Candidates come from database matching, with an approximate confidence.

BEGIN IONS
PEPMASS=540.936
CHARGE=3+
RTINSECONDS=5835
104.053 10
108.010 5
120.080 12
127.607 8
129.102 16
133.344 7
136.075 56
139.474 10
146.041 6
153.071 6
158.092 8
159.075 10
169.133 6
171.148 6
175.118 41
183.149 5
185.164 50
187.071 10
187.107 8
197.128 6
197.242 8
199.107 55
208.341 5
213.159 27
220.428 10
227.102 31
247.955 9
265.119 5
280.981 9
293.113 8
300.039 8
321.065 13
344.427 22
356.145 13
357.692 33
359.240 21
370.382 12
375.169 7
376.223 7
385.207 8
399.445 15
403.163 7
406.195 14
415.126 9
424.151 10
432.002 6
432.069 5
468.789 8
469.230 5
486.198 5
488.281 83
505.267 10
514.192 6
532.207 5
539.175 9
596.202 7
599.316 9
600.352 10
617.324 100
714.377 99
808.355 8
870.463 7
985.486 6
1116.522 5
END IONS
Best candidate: VLYEMDGVPEELAR - 99%
Mods: none
Molecular formula: C71H113N17O24S
From protein: Large ribosomal subunit protein uL16 (rplP, P0ADY9)
Location: 101-114
Precursor neutral mass: 1619.786 Da
Order not fixed by the main ion series: V1-L2, L12-A13
Peak annotations: imm(M) at 104.05; imm(Y) at 136.08; y1-17 at 158.09; internal-VP-28 at 169.13; y1 at 175.12; a2 at 185.16; internal-VP at 197.13; internal-PE-28 at 199.11; b2 at 213.16; internal-PE at 227.10; internal-YE-28 at 265.12; internal-YE at 293.11; internal-PEE at 356.15; y6^2 at 357.69; y3 at 359.24; b3 at 376.22; internal-MDGV at 403.16; internal-LYE at 406.20; internal-YEM at 424.15; internal-PEEL at 469.23; y4 at 488.28; b4 at 505.27; y5-18 at 599.32; y5 at 617.32; y6 at 714.38; b7 at 808.36; y8 at 870.46; y9 at 985.49; y10 at 1116.52

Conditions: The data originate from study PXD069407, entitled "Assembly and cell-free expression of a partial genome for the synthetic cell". Sample details: material: cell-free expression reaction (PURE system); time: 16 h at 37 °C; extract: tryptic digest. Proteolysis was carried out with trypsin. MS used: Q Exactive.